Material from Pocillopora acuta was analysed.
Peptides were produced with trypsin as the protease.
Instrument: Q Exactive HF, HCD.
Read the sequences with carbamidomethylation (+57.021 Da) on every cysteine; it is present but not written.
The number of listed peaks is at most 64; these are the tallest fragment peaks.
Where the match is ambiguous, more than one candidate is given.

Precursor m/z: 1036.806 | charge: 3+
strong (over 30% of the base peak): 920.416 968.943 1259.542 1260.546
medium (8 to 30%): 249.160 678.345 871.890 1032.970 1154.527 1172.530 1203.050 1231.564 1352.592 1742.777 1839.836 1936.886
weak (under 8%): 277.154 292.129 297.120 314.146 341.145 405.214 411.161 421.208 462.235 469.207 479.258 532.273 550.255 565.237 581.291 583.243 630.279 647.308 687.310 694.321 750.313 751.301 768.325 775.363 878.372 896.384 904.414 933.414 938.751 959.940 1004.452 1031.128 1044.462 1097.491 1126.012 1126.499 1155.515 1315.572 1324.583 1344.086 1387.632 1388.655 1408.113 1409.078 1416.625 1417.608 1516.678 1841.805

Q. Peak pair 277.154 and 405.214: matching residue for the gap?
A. That is a gap of 128.060, so it matches glutamine (Q) (residue mass 128.059).

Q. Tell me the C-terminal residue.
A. Leucine or isoleucine [L/I].

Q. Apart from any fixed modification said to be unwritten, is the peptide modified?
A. No, nothing to report.

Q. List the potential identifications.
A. LYQGQGGPGGEGAPPPEEKPEEEQDRDEL
Confidence in the match: almost certain

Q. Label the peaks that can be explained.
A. y4 at 532.273, y6 at 775.363, y7 at 904.414, y10 at 1259.542, y10^2+ at 630.279, y11 at 1387.632, y11^2+ at 694.321, y12 at 1516.678, y14 at 1742.777, y14^2+ at 871.890, y15 at 1839.836, y15^2+ at 920.416, y16 at 1936.886, y16^2+ at 968.943, y17^2+ at 1004.452, y18^2+ at 1032.970, y19^2+ at 1097.491, y20^2+ at 1126.012, y21^2+ at 1154.527, y22^2+ at 1203.050, y26^2+ at 1352.592, y27^2+ at 1416.625, b2 at 277.154, b3 at 405.214, b4 at 462.235, b6 at 647.308, b11 at 1044.462, b13 at 1172.530, b24^2+ at 1231.564, y16-H2O^2+ at 959.940, y25-NH3^2+ at 1315.572, y26-NH3^2+ at 1344.086, y27-NH3^2+ at 1408.113, b7-NH3 at 687.310, b13-NH3 at 1155.515, a2 at 249.160, prec-NH3^3+ at 1031.128, internal YQ at 292.129, internal QGQ at 314.146, internal PGGE at 341.145, internal PPPE at 421.208, internal PGGEGA at 469.207, internal PPPEE at 550.255, internal PPEEK at 581.291, internal PPPEEK at 678.345, y10 M+1 at 1260.546

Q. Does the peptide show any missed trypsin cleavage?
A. 1 found, after R26.